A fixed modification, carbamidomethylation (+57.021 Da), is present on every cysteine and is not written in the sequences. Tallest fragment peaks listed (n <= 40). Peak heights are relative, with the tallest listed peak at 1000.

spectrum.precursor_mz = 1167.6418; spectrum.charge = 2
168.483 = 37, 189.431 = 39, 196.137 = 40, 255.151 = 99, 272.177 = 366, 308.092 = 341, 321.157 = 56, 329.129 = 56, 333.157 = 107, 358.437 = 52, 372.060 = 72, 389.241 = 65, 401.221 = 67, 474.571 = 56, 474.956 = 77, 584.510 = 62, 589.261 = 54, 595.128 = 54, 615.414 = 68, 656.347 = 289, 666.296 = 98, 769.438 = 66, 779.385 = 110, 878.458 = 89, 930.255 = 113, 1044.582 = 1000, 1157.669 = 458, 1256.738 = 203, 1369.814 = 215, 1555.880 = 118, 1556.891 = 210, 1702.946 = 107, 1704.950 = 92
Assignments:
389.241: y3 +LEK
615.414: y5 +LL
1044.582: y9
1157.669: y10 +L
1256.738: y11 +V
1369.814: y12 +L
1555.880: y14 +GE
1702.946: y15 +F
779.385: b6
769.438: y14-H2O++
272.177: a2
329.129: PAC internal
333.157: FGQ internal
656.347: PACTLL internal
1556.891: y14 13C
Best candidate: WIFGQFGELVLPACTLLLEK, very likely
Mods: only the fixed ones | Elemental formula: C112H172N24O28S | Precursor error: +8.4 ppm | Cleavages seen: 8 of 19 | Organism: Ixodes scapularis | Neutral mass: 2333.269 Da

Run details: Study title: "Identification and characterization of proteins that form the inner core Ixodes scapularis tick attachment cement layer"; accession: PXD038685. Species in the dataset: Ixodes scapularis and Oryctolagus cuniculus. Recorded for this sample: extract: urea protein extract, trypsin digest. Proteolysis was carried out with trypsin. The mass spectrometer used for acquisition was Q Exactive HF.